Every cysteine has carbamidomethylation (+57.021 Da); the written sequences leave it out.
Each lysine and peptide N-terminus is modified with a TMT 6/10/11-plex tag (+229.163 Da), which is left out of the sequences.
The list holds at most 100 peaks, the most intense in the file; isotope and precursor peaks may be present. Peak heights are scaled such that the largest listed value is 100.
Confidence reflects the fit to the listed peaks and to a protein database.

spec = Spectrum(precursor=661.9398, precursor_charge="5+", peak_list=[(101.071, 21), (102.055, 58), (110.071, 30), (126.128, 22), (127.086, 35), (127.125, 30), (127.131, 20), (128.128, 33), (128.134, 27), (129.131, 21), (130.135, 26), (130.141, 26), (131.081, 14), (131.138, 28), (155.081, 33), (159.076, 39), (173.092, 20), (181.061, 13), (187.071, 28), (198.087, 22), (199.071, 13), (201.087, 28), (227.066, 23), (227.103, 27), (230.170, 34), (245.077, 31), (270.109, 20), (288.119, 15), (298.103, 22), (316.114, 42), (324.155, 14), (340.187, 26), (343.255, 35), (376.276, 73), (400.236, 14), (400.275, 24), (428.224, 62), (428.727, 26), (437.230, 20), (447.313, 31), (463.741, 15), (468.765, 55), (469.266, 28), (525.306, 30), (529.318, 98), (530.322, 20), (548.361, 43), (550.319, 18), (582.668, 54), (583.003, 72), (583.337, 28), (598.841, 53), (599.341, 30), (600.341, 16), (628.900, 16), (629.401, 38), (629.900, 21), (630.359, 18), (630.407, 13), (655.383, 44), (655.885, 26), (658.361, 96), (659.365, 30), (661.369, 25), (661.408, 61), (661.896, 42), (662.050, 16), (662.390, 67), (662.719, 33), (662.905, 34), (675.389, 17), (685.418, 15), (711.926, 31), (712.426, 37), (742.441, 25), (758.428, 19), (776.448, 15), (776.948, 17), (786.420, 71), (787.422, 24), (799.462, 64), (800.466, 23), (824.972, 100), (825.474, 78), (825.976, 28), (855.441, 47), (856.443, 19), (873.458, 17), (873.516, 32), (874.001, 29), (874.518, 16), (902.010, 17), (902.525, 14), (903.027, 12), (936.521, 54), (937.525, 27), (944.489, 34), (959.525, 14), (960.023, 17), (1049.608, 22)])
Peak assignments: y1 +K at 376.276, y2 +A at 447.313, y3 +T at 548.361, y4 +H at 685.418, y5 +G at 742.441, y6 +G at 799.462, y6++ at 400.236, y7 +H at 936.521, y7++ at 468.765, y8 +I at 1049.608, y8++ at 525.306, y9++ +F at 598.841, y10++ +L at 655.383, y11++ +L at 711.926, y12++ +E at 776.448, y13++ +P at 824.972, y13+++ at 550.319, y14+++ +P at 582.668, y15++ +G at 902.010, y16++ +D at 959.525, b1 +I at 343.255, b2 +G at 400.275, b3 +E at 529.318, b4 +E at 658.361, b5 +Q at 786.420, b6 +S at 873.458, b7 +A at 944.489, b6-H2O at 855.441, a5 at 758.428, internal GP-CO at 127.086, internal SA-CO at 131.081, internal GP at 155.081, internal SA at 159.076, internal TA at 173.092, internal GE at 187.071, internal AE at 201.087, internal ED-H2O at 227.066, internal PE at 227.103, internal ED at 245.077, internal DGP at 270.109, internal SAE at 288.119, internal GEE-H2O at 298.103, internal GEE at 316.114, internal PPE at 324.155, internal PEL at 340.187, internal PELLF at 600.341, Q immonium at 101.071, E immonium at 102.055, H immonium at 110.071, tag ion at 230.170, tag reporter at 126.128, tag reporter at 127.125, tag reporter at 127.131, tag reporter at 128.128, tag reporter at 128.134, tag reporter at 129.131, tag reporter at 130.135, tag reporter at 130.141, tag reporter at 131.138, y7++ M+1 at 469.266, b3 M+1 at 530.322, y14+++ M+1 at 583.003, y14+++ M+2 at 583.337, y9++ M+1 at 599.341, y10++ M+1 at 655.885, b4 M+1 at 659.365, y11++ M+1 at 712.426, y12++ M+1 at 776.948, b5 M+1 at 787.422, y6 M+1 at 800.466, y13++ M+1 at 825.474, y13++ M+2 at 825.976, b6-H2O M+1 at 856.443, y7 M+1 at 937.525, y16++ M+1 at 960.023
ID: IGEEQSAEDAEDGPPELLFIHGGHTAK
Confidence: 99%
Modified residues: only the fixed ones
Intensity explained: 79%
Backbone bonds with an ion: 23 of 26
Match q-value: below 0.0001
Species: Rattus norvegicus
Residues whose order the peaks leave open: E8-E11

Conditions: Species of origin: Rattus norvegicus. Experimental condition: strain: INS-1E; material: cell lysate; medium: Krebs-Ringer bicarbonate HEPES buffer; multiplexed conditions: high glucose 16.7 mM and low glucose 2.5 mM at 5, 30 and 60 min. For digestion, trypsin was used. The measurements were made on LTQ Orbitrap Elite.